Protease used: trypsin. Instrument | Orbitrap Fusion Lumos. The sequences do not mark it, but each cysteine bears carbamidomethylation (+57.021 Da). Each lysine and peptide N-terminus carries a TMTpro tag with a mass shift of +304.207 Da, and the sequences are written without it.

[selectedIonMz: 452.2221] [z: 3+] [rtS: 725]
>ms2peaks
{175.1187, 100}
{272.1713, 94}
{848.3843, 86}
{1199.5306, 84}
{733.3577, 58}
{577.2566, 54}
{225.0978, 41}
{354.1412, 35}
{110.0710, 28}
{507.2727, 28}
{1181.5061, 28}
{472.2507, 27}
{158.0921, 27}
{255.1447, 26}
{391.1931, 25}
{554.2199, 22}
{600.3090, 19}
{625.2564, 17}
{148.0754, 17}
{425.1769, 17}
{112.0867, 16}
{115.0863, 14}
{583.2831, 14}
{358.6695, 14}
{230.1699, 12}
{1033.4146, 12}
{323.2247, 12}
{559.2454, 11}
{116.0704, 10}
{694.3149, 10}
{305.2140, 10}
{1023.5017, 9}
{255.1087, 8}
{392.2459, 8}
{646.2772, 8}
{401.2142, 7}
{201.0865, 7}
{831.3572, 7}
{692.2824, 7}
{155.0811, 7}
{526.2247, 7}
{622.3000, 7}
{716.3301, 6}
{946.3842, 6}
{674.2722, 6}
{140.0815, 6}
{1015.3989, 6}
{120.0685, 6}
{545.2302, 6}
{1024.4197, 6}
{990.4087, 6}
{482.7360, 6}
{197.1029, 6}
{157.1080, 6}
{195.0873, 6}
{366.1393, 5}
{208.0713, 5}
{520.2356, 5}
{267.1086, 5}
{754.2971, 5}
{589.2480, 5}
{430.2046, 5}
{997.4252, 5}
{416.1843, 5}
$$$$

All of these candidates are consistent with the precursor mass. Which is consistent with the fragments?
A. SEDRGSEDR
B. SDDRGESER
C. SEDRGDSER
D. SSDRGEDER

Best fit: B

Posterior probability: 0.99
Ion assignments: imm. R-NH3 (112.0867), y1-H2O (157.1080), y1-NH3 (158.0921), y1 (175.1187), intact tag (305.2140), y6-NH3^2+ (358.6695), y3 (391.1931), b1 (392.2459), y7-NH3^2+ (416.1843), int(RGES) (430.2046), b6^2+ (482.7360), b2 (507.2727), y4 (520.2356), y5-H2O (559.2454), y5 (577.2566), b3 (622.3000), y6-NH3 (716.3301), y6 (733.3577), y7-NH3 (831.3572), y7 (848.3843), y8-NH3 (946.3842)